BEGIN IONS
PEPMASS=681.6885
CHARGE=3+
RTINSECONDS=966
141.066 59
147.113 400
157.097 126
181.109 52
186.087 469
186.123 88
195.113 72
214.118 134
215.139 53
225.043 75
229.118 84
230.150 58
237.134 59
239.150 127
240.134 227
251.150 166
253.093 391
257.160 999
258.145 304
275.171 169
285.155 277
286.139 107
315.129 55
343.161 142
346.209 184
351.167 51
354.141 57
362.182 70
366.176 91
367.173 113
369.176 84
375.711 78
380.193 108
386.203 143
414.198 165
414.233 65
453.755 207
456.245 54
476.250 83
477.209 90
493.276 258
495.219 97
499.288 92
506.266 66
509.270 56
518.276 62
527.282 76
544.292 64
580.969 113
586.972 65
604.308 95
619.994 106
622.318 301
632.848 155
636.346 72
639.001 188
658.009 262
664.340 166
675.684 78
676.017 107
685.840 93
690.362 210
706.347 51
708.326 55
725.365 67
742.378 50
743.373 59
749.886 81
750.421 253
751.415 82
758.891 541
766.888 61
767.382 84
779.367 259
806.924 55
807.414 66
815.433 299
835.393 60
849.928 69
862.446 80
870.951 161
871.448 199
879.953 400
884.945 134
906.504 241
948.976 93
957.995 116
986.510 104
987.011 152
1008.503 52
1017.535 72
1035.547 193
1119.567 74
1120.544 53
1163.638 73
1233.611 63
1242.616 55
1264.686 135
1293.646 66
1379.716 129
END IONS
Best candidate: AGGVELHDTKEGVKEFAQK
Match probability: 0.99
Runners-up: none
Precursor mass error: +0.2 ppm
Matched intensity: 82%
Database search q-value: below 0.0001
Species: Aliivibrio salmonicida
Neutral mass: 2042.044 Da
Peaks accounted for:
- 147.113: y1
- 157.097: GV internal
- 186.087: b3
- 214.118: GGV internal
- 229.118: VE internal
- 230.150: TK internal
- 251.150: LH internal
- 253.093: HD internal
- 257.160: y2-H2O
- 258.145: y2-NH3
- 275.171: y2
- 285.155: b4
- 286.139: GVE internal
- 343.161: GGVE internal
- 346.209: y3
- 354.141: HDT internal
- 362.182: ELH-H2O internal
- 366.176: LHD internal
- 375.711: y6^2
- 380.193: ELH internal
- 386.203: a5
- 414.198: b5
- 414.233: KEGV internal
- 453.755: y8^2
- 476.250: y4-NH3
- 493.276: y4
- 495.219: ELHD internal
- 499.288: a6
- 509.270: b6-H2O
- 518.276: y9^2
- 527.282: b6
- 604.308: y5-H2O
- 619.994: y16^3
- 622.318: y5
- 632.848: y11^2
- 636.346: a7
- 639.001: y17^3
- 658.009: y18^3
- 664.340: b7
- 675.684: precursor-H2O^3
- 676.017: precursor-NH3^3
- 690.362: y12^2
- 749.886: y13-H2O^2
- 750.421: y6
- 758.891: y13^2
- 766.888: b15-H2O^2
- 767.382: b15-NH3^2
- 779.367: b8
- 806.924: y14-NH3^2
- 815.433: y14^2
- 870.951: y15-H2O^2
- 871.448: y15-NH3^2
- 879.953: y15^2
- 884.945: b17^2
- 906.504: y8
- 948.976: b18^2
- 957.995: y17^2
- 986.510: y18^2
- 987.011: y18^2+i
- 1008.503: b10
- 1017.535: y9-H2O
- 1035.547: y9
- 1163.638: y10
- 1264.686: y11
- 1293.646: b13
- 1379.716: y12

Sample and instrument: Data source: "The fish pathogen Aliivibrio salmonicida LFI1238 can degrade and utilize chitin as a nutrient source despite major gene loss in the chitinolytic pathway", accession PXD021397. Sample from Aliivibrio salmonicida LFI1238. The sample: strain: LFI1238; medium: minimal medium with 1% beta-chitin as sole carbon source; time: mid-exponential phase. The enzyme used for digestion was trypsin. Instrument = Q Exactive; fragmentation = HCD.